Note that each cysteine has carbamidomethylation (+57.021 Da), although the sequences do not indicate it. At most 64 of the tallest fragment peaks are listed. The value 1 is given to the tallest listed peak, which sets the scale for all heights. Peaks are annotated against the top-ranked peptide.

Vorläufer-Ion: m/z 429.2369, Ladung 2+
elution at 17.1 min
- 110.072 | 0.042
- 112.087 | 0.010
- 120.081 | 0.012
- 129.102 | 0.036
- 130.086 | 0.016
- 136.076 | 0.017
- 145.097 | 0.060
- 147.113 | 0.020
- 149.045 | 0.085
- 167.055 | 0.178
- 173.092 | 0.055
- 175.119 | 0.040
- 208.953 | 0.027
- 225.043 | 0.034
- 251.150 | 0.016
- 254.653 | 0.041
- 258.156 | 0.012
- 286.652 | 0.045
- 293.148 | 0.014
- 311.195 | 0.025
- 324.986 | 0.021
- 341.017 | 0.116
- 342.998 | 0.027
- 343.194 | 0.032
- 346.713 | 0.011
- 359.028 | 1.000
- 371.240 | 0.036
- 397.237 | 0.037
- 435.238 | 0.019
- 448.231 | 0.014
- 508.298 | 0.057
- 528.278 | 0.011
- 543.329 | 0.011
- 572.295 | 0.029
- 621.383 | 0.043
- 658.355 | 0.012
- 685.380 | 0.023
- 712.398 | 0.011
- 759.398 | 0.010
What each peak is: y1 (175.119), y3 (435.238), y4 (572.295), y4++ (286.652), y5 (685.380), y5++ (343.194), b2 (173.092), y2-CH4SO (258.156), y3-CH4SO (371.240), y4-CH4SO (508.298), y4-CH4SO++ (254.653), y5-CH4SO (621.383), y5-CH4SO++ (311.195), a2 (145.097), p-CH4SO++ (397.237), imm. H (110.072), imm. R-NH3 (112.087)
Best hit: TALHLM(+15.99)R (confidence 90%)
Mods: oxidation on M6; Precursor mass error: +0.4 ppm; Bonds covered: 4 of 6; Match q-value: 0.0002; Protein match: Uncharacterized oxidoreductase Rv3410c (guaB3, P9WKI5); Position in protein: 203-209; Organism: Mycobacterium tuberculosis; Residues the ladder does not order: T1-A2, L5-M6

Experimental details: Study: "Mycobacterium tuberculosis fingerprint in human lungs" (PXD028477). Species in the dataset: Homo sapiens and Mycobacterium tuberculosis H37Rv. Sample conditions: material: exhaled breath condensate; extract: total protein, trypsin digest. The protease used was trypsin. Spectra from Q Exactive HF-X.